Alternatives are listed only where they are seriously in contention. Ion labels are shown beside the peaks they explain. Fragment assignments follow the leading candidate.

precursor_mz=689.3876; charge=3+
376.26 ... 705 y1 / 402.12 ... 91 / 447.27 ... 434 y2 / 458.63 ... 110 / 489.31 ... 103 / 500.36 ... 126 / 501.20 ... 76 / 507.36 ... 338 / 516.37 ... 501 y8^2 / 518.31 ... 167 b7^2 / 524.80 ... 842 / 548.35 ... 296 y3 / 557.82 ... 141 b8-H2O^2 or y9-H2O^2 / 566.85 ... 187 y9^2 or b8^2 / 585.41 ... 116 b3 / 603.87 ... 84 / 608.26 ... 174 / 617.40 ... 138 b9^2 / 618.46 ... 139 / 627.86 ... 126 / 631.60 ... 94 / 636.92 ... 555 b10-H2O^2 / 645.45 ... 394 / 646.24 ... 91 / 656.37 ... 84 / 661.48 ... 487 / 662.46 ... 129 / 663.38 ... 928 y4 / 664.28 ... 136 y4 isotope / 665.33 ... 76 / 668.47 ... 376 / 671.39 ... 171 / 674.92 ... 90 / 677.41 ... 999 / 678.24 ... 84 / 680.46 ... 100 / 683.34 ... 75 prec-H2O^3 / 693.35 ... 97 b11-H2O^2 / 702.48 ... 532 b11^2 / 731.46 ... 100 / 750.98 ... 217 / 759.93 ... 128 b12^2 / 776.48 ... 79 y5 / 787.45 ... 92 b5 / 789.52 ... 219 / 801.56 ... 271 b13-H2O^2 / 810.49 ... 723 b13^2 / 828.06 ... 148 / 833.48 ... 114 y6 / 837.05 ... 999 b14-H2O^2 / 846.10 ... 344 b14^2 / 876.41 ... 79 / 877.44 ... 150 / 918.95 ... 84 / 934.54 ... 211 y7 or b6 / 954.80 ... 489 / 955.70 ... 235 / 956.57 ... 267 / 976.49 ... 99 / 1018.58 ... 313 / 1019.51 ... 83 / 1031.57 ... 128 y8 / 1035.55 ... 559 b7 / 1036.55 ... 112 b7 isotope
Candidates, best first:
* [TMT6plex]-ILETTM[Oxidation]TPTGIDTAK[TMT6plex] | very strong
Mods: a TMT 6/10/11-plex tag on the N-terminus, oxidation on M6 and a TMT 6/10/11-plex tag on K15
Calculated mass: 2065.1383 Da
Precursor error: +1.3 ppm
Intensity explained: 53%
From protein: Synergin gamma (SYNRG, Q9UMZ2)
Taxon: Homo sapiens

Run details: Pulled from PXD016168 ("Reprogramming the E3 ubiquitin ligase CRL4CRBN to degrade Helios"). Sample origin: Homo sapiens. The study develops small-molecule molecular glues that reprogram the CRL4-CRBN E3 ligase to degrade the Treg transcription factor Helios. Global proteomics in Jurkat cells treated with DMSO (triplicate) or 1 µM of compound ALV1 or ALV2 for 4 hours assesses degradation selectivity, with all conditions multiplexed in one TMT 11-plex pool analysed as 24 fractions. Sample details: run type: fraction series; strain: Jurkat; material: cells; health: T-cell acute lymphoblastic leukemia cell line; time: 4 hours; tmt channels: vehicle (DMSO) x3, ALV1 1 µM, ALV2 1 µM; fraction: 5. The proteins were cleaved with trypsin. For these measurements the instrument was Orbitrap Fusion Lumos and fragmentation was done by CID. Fragment m/z values are accurate only to about 0.5.